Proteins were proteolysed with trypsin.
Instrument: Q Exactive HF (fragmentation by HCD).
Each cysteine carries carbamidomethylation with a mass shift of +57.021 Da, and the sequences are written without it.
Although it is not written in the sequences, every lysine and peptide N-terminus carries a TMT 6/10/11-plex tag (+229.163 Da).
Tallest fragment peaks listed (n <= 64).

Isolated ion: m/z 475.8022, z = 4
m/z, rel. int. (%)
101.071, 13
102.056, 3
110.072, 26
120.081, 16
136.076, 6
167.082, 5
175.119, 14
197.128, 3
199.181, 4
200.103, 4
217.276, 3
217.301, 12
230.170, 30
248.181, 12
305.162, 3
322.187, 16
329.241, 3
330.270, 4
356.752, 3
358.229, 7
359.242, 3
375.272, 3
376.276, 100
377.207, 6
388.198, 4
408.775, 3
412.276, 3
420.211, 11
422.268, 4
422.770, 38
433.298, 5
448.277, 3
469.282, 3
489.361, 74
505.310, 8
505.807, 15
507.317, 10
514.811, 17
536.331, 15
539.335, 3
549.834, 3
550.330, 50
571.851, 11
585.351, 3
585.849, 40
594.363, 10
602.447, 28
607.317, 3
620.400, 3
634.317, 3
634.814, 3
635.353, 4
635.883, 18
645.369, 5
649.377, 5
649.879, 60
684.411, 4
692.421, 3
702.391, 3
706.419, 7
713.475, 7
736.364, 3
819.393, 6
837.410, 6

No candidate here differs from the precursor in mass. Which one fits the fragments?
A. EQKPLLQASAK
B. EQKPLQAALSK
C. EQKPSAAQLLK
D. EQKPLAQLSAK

C

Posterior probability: 0.99
Matched peaks: 101.071 -> immonium Q | 102.056 -> immonium E | 200.103 -> internal AQ | 230.170 -> whole tag | 376.276 -> y1+ | 422.770 -> b3++ | 489.361 -> y2+ | 505.807 -> b5-H2O++ | 514.811 -> b5++ | 550.330 -> b6++ | 585.849 -> b7++ | 602.447 -> y3+ | 649.879 -> b8++ | 706.419 -> b9++ | 713.475 -> y4-NH3+